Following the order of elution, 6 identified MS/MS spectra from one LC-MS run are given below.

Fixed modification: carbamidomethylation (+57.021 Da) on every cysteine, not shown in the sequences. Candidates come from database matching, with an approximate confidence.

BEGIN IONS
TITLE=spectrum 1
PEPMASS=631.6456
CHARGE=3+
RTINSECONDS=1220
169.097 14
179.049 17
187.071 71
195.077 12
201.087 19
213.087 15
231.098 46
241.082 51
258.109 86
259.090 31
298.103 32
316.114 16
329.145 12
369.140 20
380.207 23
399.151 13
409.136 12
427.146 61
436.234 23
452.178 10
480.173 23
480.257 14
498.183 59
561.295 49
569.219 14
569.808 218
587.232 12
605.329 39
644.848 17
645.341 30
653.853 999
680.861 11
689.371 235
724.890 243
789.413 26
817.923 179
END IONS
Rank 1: EEGEAAPAPGLGGGSGPRQR 90%
Modifications: none; Theoretical neutral mass: 1891.9137 Da; Mass error: +0.7 ppm; Bonds covered: 7 of 19
Labelled peaks:
mz,ion
653.853,y14²⁺
724.890,y16²⁺
689.371,y15²⁺
569.808,y12²⁺
817.923,y18²⁺
258.109,internal GEA
187.071,internal EG
427.146,b4-H2O
498.183,b5-H2O
241.082,b2-H2O
561.295,y12-NH3²⁺
231.098,a2
605.329,y13²⁺
298.103,b3-H2O
259.090,b2
645.341,y14-NH3²⁺
789.413,y17²⁺
201.087,internal EA
644.848,y14-H2O²⁺
316.114,b3
169.097,internal AP
569.219,b6-H2O
587.232,b6
329.145,internal GEAA
680.861,y15-NH3²⁺

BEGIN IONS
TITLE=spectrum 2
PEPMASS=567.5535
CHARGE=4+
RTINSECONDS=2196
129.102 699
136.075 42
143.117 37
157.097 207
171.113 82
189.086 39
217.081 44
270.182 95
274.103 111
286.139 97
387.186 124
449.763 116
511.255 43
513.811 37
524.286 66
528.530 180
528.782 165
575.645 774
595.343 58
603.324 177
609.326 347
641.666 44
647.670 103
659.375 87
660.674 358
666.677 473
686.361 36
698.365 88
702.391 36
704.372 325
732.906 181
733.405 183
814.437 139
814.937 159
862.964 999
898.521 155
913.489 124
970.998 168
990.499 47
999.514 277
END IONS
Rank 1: GVIGDTPYFQYKPVGKLCPK 99%
Modifications: only the fixed ones; Theoretical neutral mass: 2266.1820 Da; Mass error: +1.3 ppm; Bonds covered: 12 of 19
Labelled peaks:
mz,ion
862.964,y14²⁺
575.645,y14³⁺
129.102,a2
666.677,y17³⁺
609.326,y15³⁺
704.372,y18³⁺
999.514,y17²⁺
157.097,b2
733.405,y12²⁺+i
732.906,y12²⁺
528.530,y18⁴⁺
970.998,y16²⁺
528.782,y18⁴⁺+i
814.937,y13²⁺+i
898.521,y8
814.437,y13²⁺
913.489,y15²⁺
387.186,internal IGDT
449.763,y8²⁺
274.103,internal GDT
647.670,y16³⁺
286.139,internal IGD
270.182,b3
659.375,y11²⁺
171.113,internal IG
595.343,y10²⁺
990.499,y17-H2O²⁺
217.081,internal DT
136.075,imm Y
189.086,internal DT-CO
513.811,y9²⁺
143.117,internal IG-CO
702.391,y6

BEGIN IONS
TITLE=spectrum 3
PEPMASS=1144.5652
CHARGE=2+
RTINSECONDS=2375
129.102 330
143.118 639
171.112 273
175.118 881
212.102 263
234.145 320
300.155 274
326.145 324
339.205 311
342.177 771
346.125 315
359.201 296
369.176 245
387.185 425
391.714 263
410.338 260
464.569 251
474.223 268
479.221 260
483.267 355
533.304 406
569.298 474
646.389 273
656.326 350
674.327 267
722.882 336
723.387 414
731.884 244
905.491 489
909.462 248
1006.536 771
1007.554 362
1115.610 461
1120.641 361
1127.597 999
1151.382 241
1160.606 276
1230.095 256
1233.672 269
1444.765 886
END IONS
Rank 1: GIETDVDNPNNITCVLTKER 90%
Modifications: only the fixed ones; Theoretical neutral mass: 2287.1114 Da; Mass error: +1.9 ppm; Bonds covered: 9 of 19
Labelled peaks:
mz,ion
1444.765,y12
175.118,y1
342.177,internal NNI
1006.536,y8
143.118,a2
905.491,y7
723.387,y12²⁺+i
533.304,y4
722.882,y12²⁺
326.145,internal NPN
346.125,internal ETD
300.155,b3
171.112,b2
646.389,y5
1233.672,y10

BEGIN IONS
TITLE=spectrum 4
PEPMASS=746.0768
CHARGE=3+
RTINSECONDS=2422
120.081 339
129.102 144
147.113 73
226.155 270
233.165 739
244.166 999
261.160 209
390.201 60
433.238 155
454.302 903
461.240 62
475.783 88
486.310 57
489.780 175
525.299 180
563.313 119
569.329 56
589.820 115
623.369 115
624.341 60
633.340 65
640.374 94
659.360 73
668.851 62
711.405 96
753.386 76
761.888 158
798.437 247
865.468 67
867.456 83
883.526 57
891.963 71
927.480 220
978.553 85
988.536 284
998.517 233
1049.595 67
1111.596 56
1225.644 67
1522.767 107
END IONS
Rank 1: LFPKFLHQNLAESAADPLPK 99%
Modifications: none; Theoretical neutral mass: 2235.2052 Da; Mass error: +1.5 ppm; Bonds covered: 14 of 19
Labelled peaks:
mz,ion
244.166,y2
454.302,y4
233.165,a2
120.081,imm F
988.536,y18²⁺
226.155,y2-H2O
798.437,y8
998.517,y10
927.480,y9
261.160,b2
129.102,y1-H2O
563.313,b9²⁺
623.369,internal PKFLH
711.405,y7
640.374,y6
659.360,y18³⁺
147.113,y1
891.963,b16²⁺
1225.644,y12
883.526,b7
486.310,b4
569.329,y5
1111.596,y11

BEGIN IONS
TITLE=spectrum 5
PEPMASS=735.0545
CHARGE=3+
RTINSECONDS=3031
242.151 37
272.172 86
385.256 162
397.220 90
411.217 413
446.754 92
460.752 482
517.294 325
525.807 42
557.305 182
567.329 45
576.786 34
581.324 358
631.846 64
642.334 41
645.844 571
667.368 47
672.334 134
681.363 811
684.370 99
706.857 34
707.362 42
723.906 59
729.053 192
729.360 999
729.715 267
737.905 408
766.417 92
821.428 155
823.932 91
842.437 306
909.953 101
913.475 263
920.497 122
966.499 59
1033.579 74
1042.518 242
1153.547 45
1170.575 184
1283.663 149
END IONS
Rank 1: ALRDLDHVLQEALGDGDLPR 99%
Modifications: none; Theoretical neutral mass: 2202.1393 Da; Mass error: +1.1 ppm; Bonds covered: 12 of 19
Labelled peaks:
mz,ion
729.360,y7
681.363,b12²⁺
645.844,b11²⁺
460.752,b8²⁺
411.217,b7²⁺
737.905,b13²⁺
581.324,b10²⁺
517.294,b9²⁺
842.437,y8
913.475,y9
1042.518,y10
729.053,prec-H2O³⁺
1170.575,y11
557.305,y5
385.256,y3
821.428,b7
1283.663,y12
672.334,y6
920.497,b8
909.953,b17²⁺
684.370,b6
766.417,b14²⁺
823.932,b15²⁺
272.172,y2
1033.579,b9
966.499,b18²⁺
1153.547,y11-NH3
642.334,y12²⁺
242.151,internal LQ
576.786,y11-H2O²⁺

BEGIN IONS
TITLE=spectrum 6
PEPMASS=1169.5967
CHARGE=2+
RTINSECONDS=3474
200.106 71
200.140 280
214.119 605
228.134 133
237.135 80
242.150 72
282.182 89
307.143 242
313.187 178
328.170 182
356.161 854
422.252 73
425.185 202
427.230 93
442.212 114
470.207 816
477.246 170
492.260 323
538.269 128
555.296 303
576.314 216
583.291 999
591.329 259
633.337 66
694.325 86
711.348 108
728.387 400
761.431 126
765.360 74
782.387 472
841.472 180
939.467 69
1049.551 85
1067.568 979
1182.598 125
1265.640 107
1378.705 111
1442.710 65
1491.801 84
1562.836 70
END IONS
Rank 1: CLVNIQALLMDPELHVGKCK 90%
Modifications: only the fixed ones; Theoretical neutral mass: 2337.2007 Da; Mass error: -9.3 ppm; Bonds covered: 6 of 19
Labelled peaks:
mz,ion
583.291,b5-NH3
1067.568,y9
470.207,b4-NH3
214.119,internal VN
782.387,b7-NH3
492.260,y4
200.140,internal NI-CO
591.329,y5
307.143,y2
576.314,internal PELHV
841.472,y7
313.187,internal IQA
477.246,internal PELH
228.134,internal NI
1182.598,y10
711.348,b6-NH3
427.230,internal NIQA
1049.551,y9-H2O
237.135,internal HV
422.252,internal HVGK
242.150,internal IQ
633.337,internal PELHVG

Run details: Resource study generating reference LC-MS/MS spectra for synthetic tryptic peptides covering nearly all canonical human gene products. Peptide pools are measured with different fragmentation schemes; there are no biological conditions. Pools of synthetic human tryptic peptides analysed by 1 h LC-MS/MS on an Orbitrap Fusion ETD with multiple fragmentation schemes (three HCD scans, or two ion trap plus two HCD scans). Conditions of this sample: run type: standard. Frag. method: HCD. Source: synthetic peptides.